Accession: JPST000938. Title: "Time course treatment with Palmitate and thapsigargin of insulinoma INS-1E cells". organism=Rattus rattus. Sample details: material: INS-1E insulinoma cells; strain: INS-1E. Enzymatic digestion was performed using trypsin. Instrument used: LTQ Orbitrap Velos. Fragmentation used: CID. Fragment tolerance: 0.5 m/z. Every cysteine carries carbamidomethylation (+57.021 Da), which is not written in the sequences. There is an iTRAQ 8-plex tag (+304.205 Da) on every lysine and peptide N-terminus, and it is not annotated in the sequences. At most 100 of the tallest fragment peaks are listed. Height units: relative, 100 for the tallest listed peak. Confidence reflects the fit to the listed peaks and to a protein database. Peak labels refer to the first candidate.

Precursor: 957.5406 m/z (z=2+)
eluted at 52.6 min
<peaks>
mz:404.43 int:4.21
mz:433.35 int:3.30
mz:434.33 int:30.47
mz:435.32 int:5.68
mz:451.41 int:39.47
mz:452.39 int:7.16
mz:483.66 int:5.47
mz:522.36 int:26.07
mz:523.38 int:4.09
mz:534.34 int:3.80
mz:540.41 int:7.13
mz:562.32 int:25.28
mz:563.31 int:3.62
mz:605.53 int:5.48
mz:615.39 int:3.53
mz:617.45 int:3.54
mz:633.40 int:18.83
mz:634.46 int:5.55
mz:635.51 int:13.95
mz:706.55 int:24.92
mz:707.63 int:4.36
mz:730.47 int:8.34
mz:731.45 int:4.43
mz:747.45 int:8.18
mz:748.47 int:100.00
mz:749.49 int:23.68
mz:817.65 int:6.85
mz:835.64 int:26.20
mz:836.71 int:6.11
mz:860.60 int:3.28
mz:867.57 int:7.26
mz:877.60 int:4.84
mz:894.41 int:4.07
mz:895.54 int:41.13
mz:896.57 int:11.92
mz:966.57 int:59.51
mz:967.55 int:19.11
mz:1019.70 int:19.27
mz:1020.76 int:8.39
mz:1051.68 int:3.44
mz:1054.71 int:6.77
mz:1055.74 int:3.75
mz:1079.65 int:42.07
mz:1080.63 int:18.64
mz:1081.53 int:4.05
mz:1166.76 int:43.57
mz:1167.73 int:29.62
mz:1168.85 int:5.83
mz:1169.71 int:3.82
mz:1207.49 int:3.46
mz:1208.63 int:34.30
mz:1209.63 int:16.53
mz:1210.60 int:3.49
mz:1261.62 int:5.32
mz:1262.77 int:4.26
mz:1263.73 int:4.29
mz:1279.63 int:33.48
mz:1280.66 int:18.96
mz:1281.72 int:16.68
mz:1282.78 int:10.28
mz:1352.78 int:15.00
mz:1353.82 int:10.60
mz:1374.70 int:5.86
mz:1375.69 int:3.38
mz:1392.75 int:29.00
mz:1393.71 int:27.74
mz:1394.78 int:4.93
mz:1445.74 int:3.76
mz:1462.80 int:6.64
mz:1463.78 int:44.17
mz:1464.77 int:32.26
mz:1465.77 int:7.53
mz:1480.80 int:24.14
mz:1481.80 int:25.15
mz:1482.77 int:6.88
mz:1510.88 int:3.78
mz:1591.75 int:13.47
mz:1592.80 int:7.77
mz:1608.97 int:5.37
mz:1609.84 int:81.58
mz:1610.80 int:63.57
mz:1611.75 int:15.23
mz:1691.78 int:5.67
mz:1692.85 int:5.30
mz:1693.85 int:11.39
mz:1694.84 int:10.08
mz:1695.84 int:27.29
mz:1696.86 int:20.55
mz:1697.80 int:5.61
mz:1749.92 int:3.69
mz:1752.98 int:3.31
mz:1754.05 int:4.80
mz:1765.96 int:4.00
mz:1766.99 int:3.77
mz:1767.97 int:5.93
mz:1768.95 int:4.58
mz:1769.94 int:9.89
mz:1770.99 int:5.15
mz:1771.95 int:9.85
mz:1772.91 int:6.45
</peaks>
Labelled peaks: 451.41 (y1), 522.36 (y2), 635.51 (y3), 706.55 (y4), 835.64 (y5), 1019.70 (y7), 1166.76 (y8), 1352.78 (y10), 1480.80 (y11), 434.33 (b1), 562.32 (b2), 633.40 (b3), 748.47 (b4), 895.54 (b5), 966.57 (b6), 1079.65 (b7), 1208.63 (b8), 1279.63 (b9), 1392.75 (b10), 1463.78 (b11), 433.35 (y1-H2O), 617.45 (y3-H2O), 817.65 (y5-H2O), 1263.73 (y9-H2O), 1462.80 (y11-H2O), 615.39 (b3-H2O), 730.47 (b4-H2O), 877.60 (b5-H2O), 1261.62 (b9-H2O), 1374.70 (b10-H2O), 1445.74 (b11-H2O), 534.34 (a2), 605.53 (a3), 867.57 (a5), 1051.68 (a7), 435.32 (b1 iso1), 452.39 (y1 iso1), 523.38 (y2 iso1), 563.31 (b2 iso1), 634.46 (b3 iso1), 707.63 (y4 iso1), 749.49 (b4 iso1), 836.71 (y5 iso1), 896.57 (b5 iso1), 967.55 (b6 iso1), 1020.76 (y7 iso1), 1080.63 (b7 iso1), 1167.73 (y8 iso1), 1209.63 (b8 iso1), 1280.66 (b9 iso1), 1353.82 (y10 iso1), 1393.71 (b10 iso1), 1464.77 (b11 iso1), 1481.80 (y11 iso1)
Shortlist:
* EQADFAIEALAK, 0.50
* EQADFALEALAK, 0.50
Neutral mass: 1913.067 Da